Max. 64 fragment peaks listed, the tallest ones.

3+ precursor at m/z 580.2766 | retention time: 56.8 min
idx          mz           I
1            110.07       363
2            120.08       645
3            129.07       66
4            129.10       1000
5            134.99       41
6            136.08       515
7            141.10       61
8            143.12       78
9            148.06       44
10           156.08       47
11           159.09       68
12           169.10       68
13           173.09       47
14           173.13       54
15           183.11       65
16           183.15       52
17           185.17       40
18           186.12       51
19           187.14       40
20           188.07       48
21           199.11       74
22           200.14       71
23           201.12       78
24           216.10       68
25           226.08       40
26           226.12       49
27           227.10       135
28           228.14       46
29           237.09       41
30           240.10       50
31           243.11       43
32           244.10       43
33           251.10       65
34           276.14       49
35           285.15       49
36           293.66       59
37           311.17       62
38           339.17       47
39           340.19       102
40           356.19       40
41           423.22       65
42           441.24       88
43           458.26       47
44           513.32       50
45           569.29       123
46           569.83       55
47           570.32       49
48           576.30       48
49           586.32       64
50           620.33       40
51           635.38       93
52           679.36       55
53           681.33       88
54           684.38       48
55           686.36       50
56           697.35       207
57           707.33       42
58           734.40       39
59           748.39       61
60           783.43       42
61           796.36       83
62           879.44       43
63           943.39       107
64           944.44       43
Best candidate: PELTQQVFDAKNMM[+15.9949]A
P(correct): 80%
Next best: PELTQQVFDAKNM[+15.9949]MA (15%)
Taxon: Homo sapiens
Measured neutral mass: 1737.808 Da
Explained peaks, taking the likeliest candidate: y2+ at 237.09 | y8+ at 943.39 | b2+ at 227.10 | b3+ at 340.19 | b4+ at 441.24 | b5+ at 569.29 | b6+ at 697.35 | y2-CH4SO+ at 173.09 | b4-H2O+ at 423.22 | b11-H2O++ at 620.33 | a2+ at 199.11 | int. QQV at 356.19 | immonium F at 120.08

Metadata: The study covers Escherichia coli and Homo sapiens. Sample conditions: strain: A549; material: cells. The peptides were measured without protease digestion. The instrument was Orbitrap Exploris 480, and the fragmentation method was HCD.